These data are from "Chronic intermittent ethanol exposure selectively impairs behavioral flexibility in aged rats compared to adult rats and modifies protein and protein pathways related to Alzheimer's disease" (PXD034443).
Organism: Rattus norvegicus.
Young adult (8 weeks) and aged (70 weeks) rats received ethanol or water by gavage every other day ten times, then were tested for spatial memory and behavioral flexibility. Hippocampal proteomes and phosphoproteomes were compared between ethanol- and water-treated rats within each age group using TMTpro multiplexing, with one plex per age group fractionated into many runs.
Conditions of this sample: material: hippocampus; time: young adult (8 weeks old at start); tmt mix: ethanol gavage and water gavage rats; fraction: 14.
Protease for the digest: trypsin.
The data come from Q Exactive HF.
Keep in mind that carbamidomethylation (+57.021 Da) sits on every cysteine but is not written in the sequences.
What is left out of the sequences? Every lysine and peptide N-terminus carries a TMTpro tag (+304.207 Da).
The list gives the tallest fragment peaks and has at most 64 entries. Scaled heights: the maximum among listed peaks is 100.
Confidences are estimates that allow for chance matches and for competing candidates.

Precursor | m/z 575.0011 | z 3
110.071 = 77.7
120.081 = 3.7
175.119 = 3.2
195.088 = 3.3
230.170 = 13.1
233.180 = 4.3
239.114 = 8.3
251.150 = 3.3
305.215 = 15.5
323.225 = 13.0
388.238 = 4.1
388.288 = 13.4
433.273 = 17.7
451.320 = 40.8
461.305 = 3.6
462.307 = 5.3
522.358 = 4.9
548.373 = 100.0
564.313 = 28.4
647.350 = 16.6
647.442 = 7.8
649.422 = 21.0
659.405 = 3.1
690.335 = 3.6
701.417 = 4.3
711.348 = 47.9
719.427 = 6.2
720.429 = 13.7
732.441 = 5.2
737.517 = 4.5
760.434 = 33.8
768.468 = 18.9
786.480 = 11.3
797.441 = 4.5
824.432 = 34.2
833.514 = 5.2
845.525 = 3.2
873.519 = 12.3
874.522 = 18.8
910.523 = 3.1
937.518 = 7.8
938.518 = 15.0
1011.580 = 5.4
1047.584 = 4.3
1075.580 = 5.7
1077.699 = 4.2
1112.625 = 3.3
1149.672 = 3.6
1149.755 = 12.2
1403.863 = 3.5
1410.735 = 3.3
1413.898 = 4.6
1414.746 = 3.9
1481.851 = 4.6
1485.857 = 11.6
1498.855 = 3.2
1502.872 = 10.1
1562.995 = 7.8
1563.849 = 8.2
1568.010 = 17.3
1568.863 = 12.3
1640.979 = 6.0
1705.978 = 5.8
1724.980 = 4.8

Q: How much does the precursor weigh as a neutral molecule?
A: Neutral mass: 1721.981 Da; formula: (m/z − 1.00728) × 3.

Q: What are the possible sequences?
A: QMM[+15.9949]LIHTPK - 98%

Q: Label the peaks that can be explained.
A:
110.071: imm. H
239.114: internal-HT
251.150: internal-IH
305.215: whole tag
433.273: b1
451.320: y1
548.373: y2
564.313: b2
647.350: b3-CH4SO
649.422: y3
711.348: b3
760.434: b4-CH4SO
768.468: y4-H2O
786.480: y4
824.432: b4
873.519: b5-CH4SO
937.518: b5

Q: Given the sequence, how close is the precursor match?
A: The deviation from the calculated m/z of 575.0012 is -0.2 ppm.